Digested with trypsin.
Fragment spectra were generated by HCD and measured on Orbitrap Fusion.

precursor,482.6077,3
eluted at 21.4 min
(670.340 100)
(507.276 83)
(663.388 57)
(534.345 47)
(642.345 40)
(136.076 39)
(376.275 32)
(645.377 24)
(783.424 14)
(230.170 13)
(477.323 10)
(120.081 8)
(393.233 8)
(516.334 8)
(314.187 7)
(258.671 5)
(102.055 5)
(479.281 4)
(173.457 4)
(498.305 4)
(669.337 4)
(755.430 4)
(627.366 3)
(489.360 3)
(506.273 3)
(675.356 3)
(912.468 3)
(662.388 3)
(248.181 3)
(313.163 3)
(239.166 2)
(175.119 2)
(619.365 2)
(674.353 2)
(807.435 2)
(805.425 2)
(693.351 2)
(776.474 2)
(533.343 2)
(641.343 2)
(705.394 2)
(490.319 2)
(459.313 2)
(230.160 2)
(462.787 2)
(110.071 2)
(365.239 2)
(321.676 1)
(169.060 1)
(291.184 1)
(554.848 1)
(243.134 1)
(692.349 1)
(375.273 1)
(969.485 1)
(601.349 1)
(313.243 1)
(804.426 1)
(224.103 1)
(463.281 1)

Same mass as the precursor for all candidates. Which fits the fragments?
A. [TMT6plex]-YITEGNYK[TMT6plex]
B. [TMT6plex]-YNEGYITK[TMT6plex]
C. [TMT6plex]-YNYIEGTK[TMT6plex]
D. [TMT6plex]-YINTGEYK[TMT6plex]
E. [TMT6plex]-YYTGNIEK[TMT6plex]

C - [TMT6plex]-YNYIEGTK[TMT6plex].

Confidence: almost certain
Labelled peaks:
b3 670.340
b2 507.276
y4 663.388
y3 534.345
a3 642.345
immonium Y 136.076
y1 376.275
y4-H2O 645.377
b4 783.424
whole tag 230.170
y2 477.323
b1 393.233
y3-H2O 516.334
y3-H2O(2+) 258.671
immonium E 102.055
a2 479.281
a4 755.430
b5 912.468
y2(2+) 239.166
y5 776.474
y2-H2O 459.313
y2-H2O(2+) 230.160
a1 365.239
internal IE 243.134
b6 969.485